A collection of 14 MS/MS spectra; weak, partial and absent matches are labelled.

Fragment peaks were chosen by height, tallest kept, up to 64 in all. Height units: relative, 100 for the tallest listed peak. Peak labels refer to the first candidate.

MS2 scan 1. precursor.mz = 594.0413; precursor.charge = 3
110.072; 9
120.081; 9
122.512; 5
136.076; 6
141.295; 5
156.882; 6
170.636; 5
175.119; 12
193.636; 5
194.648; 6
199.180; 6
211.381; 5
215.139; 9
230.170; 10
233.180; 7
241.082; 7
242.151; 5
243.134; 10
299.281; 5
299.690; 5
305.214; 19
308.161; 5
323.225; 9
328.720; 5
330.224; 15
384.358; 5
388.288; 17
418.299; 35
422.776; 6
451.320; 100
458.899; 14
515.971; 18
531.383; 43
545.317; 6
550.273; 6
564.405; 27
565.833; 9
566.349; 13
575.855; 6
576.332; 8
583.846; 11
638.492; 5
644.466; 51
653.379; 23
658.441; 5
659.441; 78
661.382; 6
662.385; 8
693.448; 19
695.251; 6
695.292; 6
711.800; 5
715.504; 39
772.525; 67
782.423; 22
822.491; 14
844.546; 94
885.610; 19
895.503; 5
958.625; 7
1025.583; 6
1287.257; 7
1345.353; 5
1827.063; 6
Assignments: 451.320 is y(1)+; 566.349 is y(2)+; 653.379 is y(3)+; 782.423 is y(4)+; 895.503 is y(5)+; 418.299 is b(1)+; 531.383 is b(2)+; 659.441 is b(3)+; 772.525 is b(4)+; 885.610 is b(5)+; 215.139 is internal LE-CO; 242.151 is internal LQ; 243.134 is internal LE; 305.214 is intact tag
Peptide call: (tmtpro)-LLQLLLESDK(tmtpro)
Confidence: very strong, 99%
Monoisotopic mass: 1779.1003 Da
Explained intensity: 44%
Protein's organism: Python bivittatus

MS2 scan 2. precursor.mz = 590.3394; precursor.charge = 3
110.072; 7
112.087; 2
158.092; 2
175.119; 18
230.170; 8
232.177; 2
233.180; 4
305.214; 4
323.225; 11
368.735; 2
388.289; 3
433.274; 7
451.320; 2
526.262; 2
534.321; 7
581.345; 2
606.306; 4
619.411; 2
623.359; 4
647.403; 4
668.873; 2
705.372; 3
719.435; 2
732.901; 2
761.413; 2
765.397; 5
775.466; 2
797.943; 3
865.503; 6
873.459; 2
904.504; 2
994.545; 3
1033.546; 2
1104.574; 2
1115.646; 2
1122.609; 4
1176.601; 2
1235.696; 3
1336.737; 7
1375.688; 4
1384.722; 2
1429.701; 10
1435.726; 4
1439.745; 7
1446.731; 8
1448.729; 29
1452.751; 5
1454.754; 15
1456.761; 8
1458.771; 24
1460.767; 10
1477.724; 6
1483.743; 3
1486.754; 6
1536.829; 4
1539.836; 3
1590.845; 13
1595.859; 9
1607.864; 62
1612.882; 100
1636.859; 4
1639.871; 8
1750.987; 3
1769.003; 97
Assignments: 175.119 is y(1)+; 368.735 is y(3)++; 865.503 is y(4)+; 994.545 is y(5)+; 1122.609 is y(6)+; 1235.696 is y(7)+; 1336.737 is y(8)+; 668.873 is y(8)++; 433.274 is b(1)+; 534.321 is b(2)+; 647.403 is b(3)+; 775.466 is b(4)+; 904.504 is b(5)+; 1033.546 is b(6)+; 797.943 is b(8)++; 158.092 is y(1)-NH3+; 719.435 is y(3)-NH3+; 619.411 is a(3)+; 1769.003 is precursor+; 112.087 is R-NH3 immonium; 305.214 is intact tag
Peptide call: (tmtpro)-QTLQEEK(tmtpro)ER
Confidence: strong, 90%
Monoisotopic mass: 1767.9976 Da
Explained intensity: 30%
Protein's organism: Python bivittatus

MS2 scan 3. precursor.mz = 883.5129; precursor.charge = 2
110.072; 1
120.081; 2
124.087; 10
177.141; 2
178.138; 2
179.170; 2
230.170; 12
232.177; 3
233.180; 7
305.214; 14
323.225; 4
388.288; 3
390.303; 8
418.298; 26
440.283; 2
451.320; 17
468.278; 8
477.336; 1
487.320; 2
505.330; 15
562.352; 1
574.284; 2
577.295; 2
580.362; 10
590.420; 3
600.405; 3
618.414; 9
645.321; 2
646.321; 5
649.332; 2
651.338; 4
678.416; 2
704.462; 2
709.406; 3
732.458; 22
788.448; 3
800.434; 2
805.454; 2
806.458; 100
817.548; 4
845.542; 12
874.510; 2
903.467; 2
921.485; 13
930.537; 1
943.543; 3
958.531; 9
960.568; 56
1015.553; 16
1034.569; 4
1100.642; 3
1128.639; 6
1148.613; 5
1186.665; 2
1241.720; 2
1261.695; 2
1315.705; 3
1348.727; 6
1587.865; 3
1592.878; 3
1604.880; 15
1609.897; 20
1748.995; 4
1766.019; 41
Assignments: 451.320 is y(1)+; 580.362 is y(2)+; 709.406 is y(3)+; 806.458 is y(4)+; 921.485 is y(5)+; 1034.569 is y(6)+; 1148.613 is y(7)+; 1261.695 is y(8)+; 1348.727 is y(9)+; 418.298 is b(1)+; 505.330 is b(2)+; 618.414 is b(3)+; 732.458 is b(4)+; 845.542 is b(5)+; 960.568 is b(6)+; 1186.665 is b(8)+; 1315.705 is b(9)+; 562.352 is y(2)-H2O+; 788.448 is y(4)-H2O+; 903.467 is y(5)-H2O+; 487.320 is b(2)-H2O+; 600.405 is b(3)-H2O+; 943.543 is b(6)-NH3+; 390.303 is a(1)+; 477.336 is a(2)+; 590.420 is a(3)+; 704.462 is a(4)+; 817.548 is a(5)+; 874.510 is precursor-H2O++; 1766.019 is precursor+; 305.214 is intact tag
Peptide call: (tmtpro)-LSLNIDPEEK(tmtpro)
Confidence: very strong, 99%
Monoisotopic mass: 1765.0119 Da
Explained intensity: 71%
Protein's organism: Python bivittatus

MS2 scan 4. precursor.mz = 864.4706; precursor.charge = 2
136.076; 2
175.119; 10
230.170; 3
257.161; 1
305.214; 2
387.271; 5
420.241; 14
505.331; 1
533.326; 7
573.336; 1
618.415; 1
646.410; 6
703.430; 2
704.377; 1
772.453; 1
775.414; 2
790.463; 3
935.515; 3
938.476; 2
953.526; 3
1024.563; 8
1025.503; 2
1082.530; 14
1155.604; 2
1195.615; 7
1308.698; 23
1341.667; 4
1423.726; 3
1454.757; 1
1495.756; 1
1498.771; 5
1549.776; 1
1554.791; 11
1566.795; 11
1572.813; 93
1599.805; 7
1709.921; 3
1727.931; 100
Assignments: 175.119 is y(1)+; 387.271 is y(3)+; 573.336 is y(5)+; 704.377 is y(6)+; 775.414 is y(7)+; 938.476 is y(8)+; 1025.503 is y(9)+; 1082.530 is y(10)+; 1195.615 is y(11)+; 1308.698 is y(12)+; 420.241 is b(1)+; 533.326 is b(2)+; 646.410 is b(3)+; 703.430 is b(4)+; 790.463 is b(5)+; 953.526 is b(6)+; 1024.563 is b(7)+; 1155.604 is b(8)+; 1341.667 is b(10)+; 1454.757 is b(11)+; 257.161 is y(2)-NH3+; 772.453 is b(5)-H2O+; 935.515 is b(6)-H2O+; 505.331 is a(2)+; 618.415 is a(3)+; 1727.931 is precursor+; 136.076 is Y immonium; 305.214 is intact tag
Peptide call: (tmtpro)-DLIGSYAMGELVR
Confidence: very strong, 99%
Monoisotopic mass: 1726.9248 Da
Explained intensity: 63%
Protein's organism: Python bivittatus

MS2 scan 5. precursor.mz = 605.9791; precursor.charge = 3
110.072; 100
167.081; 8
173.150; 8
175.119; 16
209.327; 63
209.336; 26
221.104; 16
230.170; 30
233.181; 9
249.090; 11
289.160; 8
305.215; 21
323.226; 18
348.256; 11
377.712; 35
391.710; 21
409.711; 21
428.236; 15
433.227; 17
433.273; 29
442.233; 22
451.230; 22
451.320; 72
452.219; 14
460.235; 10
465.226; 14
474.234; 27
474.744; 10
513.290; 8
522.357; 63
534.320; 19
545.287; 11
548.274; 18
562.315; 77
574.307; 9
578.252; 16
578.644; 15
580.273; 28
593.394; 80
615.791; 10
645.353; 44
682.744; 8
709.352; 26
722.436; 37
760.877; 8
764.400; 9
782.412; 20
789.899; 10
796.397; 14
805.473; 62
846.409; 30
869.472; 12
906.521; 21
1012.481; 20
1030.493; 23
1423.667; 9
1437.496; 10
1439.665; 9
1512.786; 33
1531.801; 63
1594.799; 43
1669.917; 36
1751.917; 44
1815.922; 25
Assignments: 451.320 is y(1)+; 522.357 is y(2)+; 593.394 is y(3)+; 722.436 is y(4)+; 869.472 is y(5)+; 433.273 is b(1)+; 562.315 is b(2)+; 709.352 is b(3)+; 846.409 is b(4)+; 474.234 is b(5)++; 805.473 is y(5)-CH4SO+; 906.521 is y(6)-CH4SO+; 545.287 is b(2)-NH3+; 645.353 is b(3)-CH4SO+; 782.412 is b(4)-CH4SO+; 465.226 is b(5)-H2O++; 1030.493 is b(6)-CH4SO+; 534.320 is a(2)+; 1815.922 is precursor+; 110.072 is H immonium; 305.215 is intact tag
Peptide call: (tmtpro)-QEM(ox)HTM(ox)EAAK(tmtpro)
Confidence: very strong, 99%
Monoisotopic mass: 1814.9152 Da
Explained intensity: 50%
Protein's organism: Python bivittatus

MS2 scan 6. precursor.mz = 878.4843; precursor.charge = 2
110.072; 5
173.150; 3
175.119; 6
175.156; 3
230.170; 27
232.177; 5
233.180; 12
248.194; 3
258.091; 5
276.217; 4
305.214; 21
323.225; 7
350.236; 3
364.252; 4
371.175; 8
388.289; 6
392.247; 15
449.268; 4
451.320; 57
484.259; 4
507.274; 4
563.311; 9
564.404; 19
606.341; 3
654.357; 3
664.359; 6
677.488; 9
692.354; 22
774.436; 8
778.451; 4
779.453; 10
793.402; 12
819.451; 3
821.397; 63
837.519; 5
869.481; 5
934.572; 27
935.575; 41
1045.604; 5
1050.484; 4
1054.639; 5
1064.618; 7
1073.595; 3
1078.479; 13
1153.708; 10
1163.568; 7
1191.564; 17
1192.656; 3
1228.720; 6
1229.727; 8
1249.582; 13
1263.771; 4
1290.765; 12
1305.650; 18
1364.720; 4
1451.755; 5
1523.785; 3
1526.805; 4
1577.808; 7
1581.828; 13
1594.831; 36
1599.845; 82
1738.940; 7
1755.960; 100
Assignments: 451.320 is y(1)+; 819.451 is b(5)+; 1305.650 is b(9)+; 869.481 is precursor-H2O++; 1755.960 is precursor+; 305.214 is intact tag
Peptide call: (tmtpro)-NTEGILEDEK(tmtpro)
Confidence: weak, 45%

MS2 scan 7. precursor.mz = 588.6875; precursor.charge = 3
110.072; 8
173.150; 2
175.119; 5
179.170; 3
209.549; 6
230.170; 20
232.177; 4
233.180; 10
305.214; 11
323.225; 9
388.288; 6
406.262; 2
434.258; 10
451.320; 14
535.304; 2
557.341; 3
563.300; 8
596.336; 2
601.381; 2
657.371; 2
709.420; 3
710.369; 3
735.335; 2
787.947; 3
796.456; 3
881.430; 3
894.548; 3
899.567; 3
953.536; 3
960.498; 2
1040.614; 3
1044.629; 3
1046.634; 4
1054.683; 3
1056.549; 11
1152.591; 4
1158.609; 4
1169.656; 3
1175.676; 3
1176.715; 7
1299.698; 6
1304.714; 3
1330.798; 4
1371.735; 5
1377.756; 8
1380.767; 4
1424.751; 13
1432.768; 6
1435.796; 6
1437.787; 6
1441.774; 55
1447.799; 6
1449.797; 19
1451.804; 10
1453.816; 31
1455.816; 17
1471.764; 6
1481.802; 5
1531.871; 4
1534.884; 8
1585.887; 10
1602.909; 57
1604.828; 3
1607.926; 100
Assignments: 451.320 is y(1)+; 1054.683 is y(4)+; 601.381 is y(5)++; 1330.798 is y(6)+; 434.258 is b(1)+; 563.300 is b(2)+; 710.369 is b(3)+; 881.430 is b(5)+; 657.371 is b(6)++; 406.262 is a(1)+; 535.304 is a(2)+; 305.214 is intact tag
Peptide call: (tmtpro)-EEFGNK(tmtpro)K(tmtpro)
Confidence: strong, 90%
Monoisotopic mass: 1763.0399 Da
Explained intensity: 11%
Protein's organism: Python bivittatus

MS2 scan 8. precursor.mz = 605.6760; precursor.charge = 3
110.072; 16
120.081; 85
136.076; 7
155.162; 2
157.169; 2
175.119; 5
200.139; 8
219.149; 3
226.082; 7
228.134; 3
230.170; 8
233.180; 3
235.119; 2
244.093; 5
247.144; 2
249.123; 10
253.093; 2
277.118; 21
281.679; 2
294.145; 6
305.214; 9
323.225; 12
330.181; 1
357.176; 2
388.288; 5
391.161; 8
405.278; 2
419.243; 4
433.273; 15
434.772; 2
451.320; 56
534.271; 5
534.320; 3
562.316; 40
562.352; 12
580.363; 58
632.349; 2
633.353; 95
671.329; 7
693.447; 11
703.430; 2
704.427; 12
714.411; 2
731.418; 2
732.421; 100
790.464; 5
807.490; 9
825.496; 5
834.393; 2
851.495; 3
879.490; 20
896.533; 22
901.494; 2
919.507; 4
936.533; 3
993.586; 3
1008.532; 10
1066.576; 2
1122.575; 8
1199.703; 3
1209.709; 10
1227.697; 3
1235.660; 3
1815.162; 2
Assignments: 451.320 is y(1)+; 580.363 is y(2)+; 693.447 is y(3)+; 807.490 is y(4)+; 936.533 is y(5)+; 433.273 is b(1)+; 562.316 is b(2)+; 633.353 is b(3)+; 732.421 is b(4)+; 879.490 is b(5)+; 1008.532 is b(6)+; 1122.575 is b(7)+; 1235.660 is b(8)+; 562.352 is y(2)-H2O+; 281.679 is y(2)-H2O++; 790.464 is y(4)-NH3+; 919.507 is y(5)-NH3+; 1066.576 is y(6)-NH3+; 714.411 is b(4)-H2O+; 405.278 is a(1)+; 534.320 is a(2)+; 704.427 is a(4)+; 851.495 is a(5)+; 200.139 is internal NL-CO; 219.149 is internal VF-CO; 226.082 is internal EN-H2O; 228.134 is internal NL; 244.093 is internal EN; 247.144 is internal VF; 249.123 is internal FE-CO; 277.118 is internal FE; 357.176 is internal ENL; 391.161 is internal FEN; 120.081 is F immonium; 305.214 is intact tag
Peptide call: (tmtpro)-QEAVFENLEK(tmtpro)
Confidence: very strong, 99%
Monoisotopic mass: 1814.0071 Da
Explained intensity: 81%
Protein's organism: Python bivittatus

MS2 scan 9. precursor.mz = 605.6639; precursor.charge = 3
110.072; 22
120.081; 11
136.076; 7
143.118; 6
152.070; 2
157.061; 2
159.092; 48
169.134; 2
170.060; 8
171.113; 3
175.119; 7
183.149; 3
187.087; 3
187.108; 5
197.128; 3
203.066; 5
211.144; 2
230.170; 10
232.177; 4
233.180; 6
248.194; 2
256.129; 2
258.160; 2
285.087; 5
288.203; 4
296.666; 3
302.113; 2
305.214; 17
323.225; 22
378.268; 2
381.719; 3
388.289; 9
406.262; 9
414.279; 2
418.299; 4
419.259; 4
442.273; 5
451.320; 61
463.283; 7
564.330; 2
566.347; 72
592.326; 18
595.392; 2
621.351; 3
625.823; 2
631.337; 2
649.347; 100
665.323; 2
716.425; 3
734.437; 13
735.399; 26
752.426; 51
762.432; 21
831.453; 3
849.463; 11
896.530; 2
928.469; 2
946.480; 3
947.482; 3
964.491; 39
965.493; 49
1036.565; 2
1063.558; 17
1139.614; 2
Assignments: 451.320 is y(1)+; 566.347 is y(2)+; 752.426 is y(3)+; 406.262 is b(1)+; 463.283 is b(2)+; 592.326 is b(3)+; 649.347 is b(4)+; 762.432 is b(5)+; 849.463 is b(6)+; 964.491 is b(7)+; 1063.558 is b(8)+; 735.399 is y(3)-NH3+; 631.337 is b(4)-H2O+; 831.453 is b(6)-H2O+; 946.480 is b(7)-H2O+; 378.268 is a(1)+; 564.330 is a(3)+; 621.351 is a(4)+; 734.437 is a(5)+; 143.118 is internal GI-CO; 171.113 is internal GI; 203.066 is internal SD; 302.113 is internal WD; 159.092 is W immonium; 305.214 is intact tag; 947.482 is b(7)-H2O+ isotope
Peptide call: (tmtpro)-TGEGISDVWDK(tmtpro)
Confidence: very strong, 99%
Monoisotopic mass: 1813.9707 Da
Explained intensity: 71%
Protein's organism: Python bivittatus

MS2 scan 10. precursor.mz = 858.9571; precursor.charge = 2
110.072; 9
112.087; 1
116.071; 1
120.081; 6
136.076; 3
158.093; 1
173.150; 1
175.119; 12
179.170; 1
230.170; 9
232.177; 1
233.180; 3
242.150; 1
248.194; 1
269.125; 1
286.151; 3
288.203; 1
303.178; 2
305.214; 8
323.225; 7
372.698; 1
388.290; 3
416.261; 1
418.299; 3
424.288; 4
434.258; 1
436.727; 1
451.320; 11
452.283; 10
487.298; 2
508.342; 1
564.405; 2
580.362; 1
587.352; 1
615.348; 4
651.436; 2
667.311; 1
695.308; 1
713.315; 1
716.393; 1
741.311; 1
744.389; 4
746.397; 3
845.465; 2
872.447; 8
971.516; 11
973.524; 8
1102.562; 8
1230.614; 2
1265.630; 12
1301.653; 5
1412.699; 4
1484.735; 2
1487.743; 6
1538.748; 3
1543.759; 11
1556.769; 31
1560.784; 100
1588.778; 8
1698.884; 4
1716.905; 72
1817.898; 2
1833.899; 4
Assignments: 175.119 is y(1)+; 303.178 is y(2)+; 416.261 is y(3)+; 487.298 is y(4)+; 746.397 is y(6)+; 845.465 is y(7)+; 973.524 is y(8)+; 1265.630 is y(10)+; 452.283 is b(1)+; 615.348 is b(2)+; 744.389 is b(3)+; 872.447 is b(4)+; 971.516 is b(5)+; 1102.562 is b(6)+; 1230.614 is b(7)+; 1301.653 is b(8)+; 158.093 is y(1)-NH3+; 286.151 is y(2)-NH3+; 424.288 is a(1)+; 587.352 is a(2)+; 716.393 is a(3)+; 1716.905 is precursor+; 112.087 is R-NH3 immonium; 120.081 is F immonium; 136.076 is Y immonium; 305.214 is intact tag
Peptide call: (tmtpro)-FYEQVMQAIQR
Confidence: very strong, 99%
Monoisotopic mass: 1715.8990 Da
Explained intensity: 45%
Protein's organism: Python bivittatus

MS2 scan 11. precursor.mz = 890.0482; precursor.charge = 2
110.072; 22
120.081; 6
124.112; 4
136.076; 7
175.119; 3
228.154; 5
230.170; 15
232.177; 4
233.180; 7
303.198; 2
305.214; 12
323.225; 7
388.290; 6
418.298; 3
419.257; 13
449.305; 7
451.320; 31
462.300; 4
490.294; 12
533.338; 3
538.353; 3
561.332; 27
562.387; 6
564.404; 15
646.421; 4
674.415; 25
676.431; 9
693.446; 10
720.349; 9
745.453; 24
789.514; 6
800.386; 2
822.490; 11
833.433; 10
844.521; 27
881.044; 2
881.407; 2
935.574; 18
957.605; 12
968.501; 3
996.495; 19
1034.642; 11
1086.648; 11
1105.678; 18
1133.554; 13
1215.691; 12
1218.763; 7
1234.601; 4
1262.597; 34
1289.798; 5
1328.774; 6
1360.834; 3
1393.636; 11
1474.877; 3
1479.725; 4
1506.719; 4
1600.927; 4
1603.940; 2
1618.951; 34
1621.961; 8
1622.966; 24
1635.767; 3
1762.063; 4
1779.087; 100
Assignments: 451.320 is y(1)+; 564.404 is y(2)+; 693.446 is y(3)+; 822.490 is y(4)+; 935.574 is y(5)+; 1034.642 is y(6)+; 1105.678 is y(7)+; 1218.763 is y(8)+; 1289.798 is y(9)+; 1360.834 is y(10)+; 419.257 is b(1)+; 490.294 is b(2)+; 561.332 is b(3)+; 674.415 is b(4)+; 745.453 is b(5)+; 844.521 is b(6)+; 957.605 is b(7)+; 1086.648 is b(8)+; 1215.691 is b(9)+; 1328.774 is b(10)+; 462.300 is a(2)+; 533.338 is a(3)+; 646.421 is a(4)+; 881.044 is precursor-H2O++; 1779.087 is precursor+; 305.214 is intact tag
Peptide call: (tmtpro)-NAAIAVLEELK(tmtpro)
Confidence: very strong, 99%
Monoisotopic mass: 1778.0799 Da
Explained intensity: 57%
Protein's organism: Python bivittatus

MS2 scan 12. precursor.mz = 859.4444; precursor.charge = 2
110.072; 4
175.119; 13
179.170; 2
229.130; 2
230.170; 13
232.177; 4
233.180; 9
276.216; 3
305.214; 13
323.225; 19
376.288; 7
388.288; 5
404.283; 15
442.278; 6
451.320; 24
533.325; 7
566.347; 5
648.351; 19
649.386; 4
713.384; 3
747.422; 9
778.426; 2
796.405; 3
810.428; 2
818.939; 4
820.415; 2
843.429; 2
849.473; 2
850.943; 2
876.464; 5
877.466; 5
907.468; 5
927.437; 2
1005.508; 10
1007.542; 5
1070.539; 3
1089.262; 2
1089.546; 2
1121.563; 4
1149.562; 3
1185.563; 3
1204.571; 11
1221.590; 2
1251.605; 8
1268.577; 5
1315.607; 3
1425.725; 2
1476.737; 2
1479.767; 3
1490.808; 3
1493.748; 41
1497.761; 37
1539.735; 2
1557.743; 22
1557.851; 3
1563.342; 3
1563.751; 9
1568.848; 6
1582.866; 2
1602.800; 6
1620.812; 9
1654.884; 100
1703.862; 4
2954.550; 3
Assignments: 451.320 is y(1)+; 566.347 is y(2)+; 713.384 is y(3)+; 1070.539 is y(6)+; 1185.563 is y(7)+; 404.283 is b(1)+; 533.325 is b(2)+; 648.351 is b(3)+; 747.422 is b(4)+; 876.464 is b(5)+; 1005.508 is b(6)+; 649.386 is y(3)-CH4SO+; 778.426 is y(4)-CH4SO+; 907.468 is y(5)-CH4SO+; 1121.563 is y(7)-CH4SO+; 376.288 is a(1)+; 305.214 is intact tag
Peptide call: (tmtpro)-VEDVEEM(ox)DK(tmtpro)
Confidence: very strong, 99%
Monoisotopic mass: 1716.8737 Da
Explained intensity: 26%
Protein's organism: Python bivittatus

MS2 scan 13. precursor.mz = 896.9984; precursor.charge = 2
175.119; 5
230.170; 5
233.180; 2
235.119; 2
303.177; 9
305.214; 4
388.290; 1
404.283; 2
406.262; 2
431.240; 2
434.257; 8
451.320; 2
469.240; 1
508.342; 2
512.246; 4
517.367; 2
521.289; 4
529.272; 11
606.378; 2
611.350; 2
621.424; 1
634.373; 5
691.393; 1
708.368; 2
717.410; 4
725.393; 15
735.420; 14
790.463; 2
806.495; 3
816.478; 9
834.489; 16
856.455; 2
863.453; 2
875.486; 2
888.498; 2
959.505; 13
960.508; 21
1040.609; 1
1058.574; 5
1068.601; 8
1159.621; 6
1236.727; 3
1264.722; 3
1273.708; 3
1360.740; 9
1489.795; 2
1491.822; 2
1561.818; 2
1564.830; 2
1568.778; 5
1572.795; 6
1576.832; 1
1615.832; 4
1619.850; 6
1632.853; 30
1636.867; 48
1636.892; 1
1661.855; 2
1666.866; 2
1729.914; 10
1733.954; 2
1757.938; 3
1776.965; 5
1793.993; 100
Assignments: 175.119 is y(1)+; 303.177 is y(2)+; 529.272 is y(4)+; 725.393 is y(6)+; 959.505 is y(8)+; 1058.574 is y(9)+; 1159.621 is y(10)+; 434.257 is b(1)+; 521.289 is b(2)+; 634.373 is b(3)+; 735.420 is b(4)+; 834.489 is b(5)+; 1068.601 is b(7)+; 1264.722 is b(9)+; 512.246 is y(4)-NH3+; 708.368 is y(6)-NH3+; 717.410 is b(4)-H2O+; 816.478 is b(5)-H2O+; 406.262 is a(1)+; 606.378 is a(3)+; 806.495 is a(5)+; 1040.609 is a(7)+; 1236.727 is a(9)+; 431.240 is internal VPHP; 305.214 is intact tag
Peptide call: (tmtpro)-ESLTVPHPVPEQR
Confidence: very strong, 99%
Monoisotopic mass: 1791.9804 Da
Explained intensity: 34%
Protein's organism: Python bivittatus

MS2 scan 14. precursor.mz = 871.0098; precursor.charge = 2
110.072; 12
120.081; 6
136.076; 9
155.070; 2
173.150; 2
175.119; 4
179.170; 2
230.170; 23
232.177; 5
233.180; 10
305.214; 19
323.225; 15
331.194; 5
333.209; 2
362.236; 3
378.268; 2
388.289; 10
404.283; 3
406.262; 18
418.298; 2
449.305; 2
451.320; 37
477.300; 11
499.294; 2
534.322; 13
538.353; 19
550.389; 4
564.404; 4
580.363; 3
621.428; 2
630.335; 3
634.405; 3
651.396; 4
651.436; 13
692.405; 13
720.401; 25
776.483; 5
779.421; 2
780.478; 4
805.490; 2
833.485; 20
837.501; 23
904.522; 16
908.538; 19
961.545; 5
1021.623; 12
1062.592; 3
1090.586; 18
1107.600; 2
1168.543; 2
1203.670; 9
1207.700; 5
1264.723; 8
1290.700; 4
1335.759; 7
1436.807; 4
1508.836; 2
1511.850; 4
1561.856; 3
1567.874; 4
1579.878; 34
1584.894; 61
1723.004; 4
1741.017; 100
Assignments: 451.320 is y(1)+; 538.353 is y(2)+; 651.436 is y(3)+; 780.478 is y(4)+; 837.501 is y(5)+; 908.538 is y(6)+; 1021.623 is y(7)+; 1207.700 is y(8)+; 1264.723 is y(9)+; 1335.759 is y(10)+; 406.262 is b(1)+; 477.300 is b(2)+; 534.322 is b(3)+; 720.401 is b(4)+; 833.485 is b(5)+; 904.522 is b(6)+; 961.545 is b(7)+; 1090.586 is b(8)+; 1203.670 is b(9)+; 1290.700 is b(10)+; 634.405 is y(3)-NH3+; 378.268 is a(1)+; 449.305 is a(2)+; 692.405 is a(4)+; 805.490 is a(5)+; 1062.592 is a(8)+; 1741.017 is precursor+; 305.214 is intact tag
Peptide call: (tmtpro)-TAGWLAGELSK(tmtpro)
Confidence: very strong, 99%
Monoisotopic mass: 1740.0067 Da
Explained intensity: 62%
Protein's organism: Python bivittatus

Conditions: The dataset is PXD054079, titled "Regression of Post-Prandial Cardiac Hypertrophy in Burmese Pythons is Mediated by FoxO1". The origin of the sample is Python bivittatus. The peptides result from digestion with trypsin. The peptides were measured on Q Exactive HF-X. Multiply charged fragments may be listed at their singly charged m/z, since the data were charge-deconvoluted.